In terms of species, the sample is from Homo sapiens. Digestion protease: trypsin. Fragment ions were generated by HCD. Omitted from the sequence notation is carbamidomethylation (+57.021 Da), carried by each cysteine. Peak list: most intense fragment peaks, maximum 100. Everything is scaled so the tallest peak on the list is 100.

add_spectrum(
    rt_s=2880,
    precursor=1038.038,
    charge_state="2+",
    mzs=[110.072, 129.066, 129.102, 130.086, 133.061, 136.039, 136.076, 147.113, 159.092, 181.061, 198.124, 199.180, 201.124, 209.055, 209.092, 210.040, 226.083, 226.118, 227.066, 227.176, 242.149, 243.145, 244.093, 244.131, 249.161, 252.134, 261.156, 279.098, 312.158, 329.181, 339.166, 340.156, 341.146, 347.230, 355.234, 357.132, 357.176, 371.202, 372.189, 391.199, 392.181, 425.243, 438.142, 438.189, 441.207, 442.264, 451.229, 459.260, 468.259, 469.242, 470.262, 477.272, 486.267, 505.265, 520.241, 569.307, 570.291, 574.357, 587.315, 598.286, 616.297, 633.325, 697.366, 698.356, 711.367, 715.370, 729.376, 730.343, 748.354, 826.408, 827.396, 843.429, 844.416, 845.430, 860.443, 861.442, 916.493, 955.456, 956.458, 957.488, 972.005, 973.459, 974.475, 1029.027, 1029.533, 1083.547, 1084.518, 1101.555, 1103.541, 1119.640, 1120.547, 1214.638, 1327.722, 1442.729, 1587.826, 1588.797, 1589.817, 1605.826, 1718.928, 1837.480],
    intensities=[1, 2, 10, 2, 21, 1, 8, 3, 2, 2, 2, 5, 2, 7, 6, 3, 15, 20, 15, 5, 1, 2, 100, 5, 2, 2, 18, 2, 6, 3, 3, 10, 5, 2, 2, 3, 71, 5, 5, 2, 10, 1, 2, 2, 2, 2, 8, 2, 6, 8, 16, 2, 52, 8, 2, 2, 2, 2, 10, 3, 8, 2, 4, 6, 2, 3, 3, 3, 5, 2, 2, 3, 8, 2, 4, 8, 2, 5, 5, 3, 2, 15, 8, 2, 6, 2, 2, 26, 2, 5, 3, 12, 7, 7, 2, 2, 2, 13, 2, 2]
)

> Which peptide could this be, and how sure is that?
DQLIYN(+0.98)LLKEEQTPQNK
Reliability: 0.99

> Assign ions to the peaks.
b2 (244.093) | b3 (357.176) | y4 (486.267) | y9 (1101.555) | internal PQ (226.118) | y2 (261.156) | b4 (470.262) | b2-H2O (226.083) | b2-NH3 (227.066) | y8 (973.459) | y13 (1605.826) | y10 (1214.638) | y1-H2O (129.102) | y5 (587.315) | internal IYN(+0.98) (392.181) | b7 (861.442) | b5-NH3 (616.297) | y7 (844.416) | internal LIYN(+0.98) (505.265) | y4-NH3 (469.242) | immonium Y (136.076) | y11 (1327.722) | y4-H2O (468.259) | precursor-NH3(2+) (1029.533) | internal LI-CO (199.180) | y3-NH3 (372.189) | b6 (748.354) | internal LI (227.176) | y8-H2O 13C (956.458) | y2-NH3 (244.131) | y8-H2O (955.456) | y3-H2O (371.202) | y6-H2O (697.366) | b3-H2O (339.166) | a3 (329.181) | y1 (147.113) | b6-H2O (730.343) | y6 (715.370) | b8-NH3 (957.488) | b7-H2O (843.429) | y9-H2O (1083.547) | b13 (1589.817) | y9-NH3 (1084.518) | a4 (442.264) | y5-H2O (569.307) | y5-NH3 (570.291) | y13-NH3 (1588.797) | y15(2+) (916.493) | y16-NH3(2+) (972.005) | y7-H2O (826.408) | internal QLI (355.234) | precursor-H2O(2+) (1029.027) | y2-H2O (243.145) | y7-NH3 (827.396) | internal PQ-CO (198.124) | b5 (633.325) | internal TPQN (441.207) | y1-NH3 (130.086) | internal YN(+0.98) (279.098) | internal QL (242.149)

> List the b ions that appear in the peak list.
b2, b3, b4, b5, b6, b7 and b13.